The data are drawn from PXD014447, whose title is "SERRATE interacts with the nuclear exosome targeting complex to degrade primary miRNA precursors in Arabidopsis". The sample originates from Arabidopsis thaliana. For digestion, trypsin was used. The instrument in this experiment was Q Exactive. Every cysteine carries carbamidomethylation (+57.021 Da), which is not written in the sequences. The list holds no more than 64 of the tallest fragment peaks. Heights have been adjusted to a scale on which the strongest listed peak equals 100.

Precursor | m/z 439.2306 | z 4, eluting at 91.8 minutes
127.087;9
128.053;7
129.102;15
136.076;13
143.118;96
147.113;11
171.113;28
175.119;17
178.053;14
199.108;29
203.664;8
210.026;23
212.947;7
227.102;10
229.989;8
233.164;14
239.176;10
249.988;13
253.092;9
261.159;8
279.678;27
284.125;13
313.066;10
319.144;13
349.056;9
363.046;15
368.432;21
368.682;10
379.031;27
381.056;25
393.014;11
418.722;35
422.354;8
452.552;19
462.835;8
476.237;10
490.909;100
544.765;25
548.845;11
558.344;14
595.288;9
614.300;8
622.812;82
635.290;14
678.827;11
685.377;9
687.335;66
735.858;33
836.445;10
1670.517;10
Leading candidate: GILPEGVHDYDLNRR (prob. 99%)
Modifications: none | Chemical formula: C76H120N24O24 | Calculated monoisotopic mass: 1752.8907 Da | Order not shown by the fragments: G1-I2, G6-V7, Y10-D11, L12-R14
Labelled peaks: 136.076 -> imm Y, 143.118 -> a2, 171.113 -> b2, 175.119 -> y1, 199.108 -> int PE-CO, 227.102 -> int PE, 253.092 -> int HD, 279.678 -> y4^2, 284.125 -> int PEG, 368.432 -> y12^4, 368.682 -> y12^4 isotope, 418.722 -> y6^2, 476.237 -> y7^2, 490.909 -> y12^3, 544.765 -> y8^2, 558.344 -> y4, 614.300 -> y10-NH3^2, 622.812 -> y10^2, 687.335 -> y11^2, 735.858 -> y12^2, 836.445 -> y6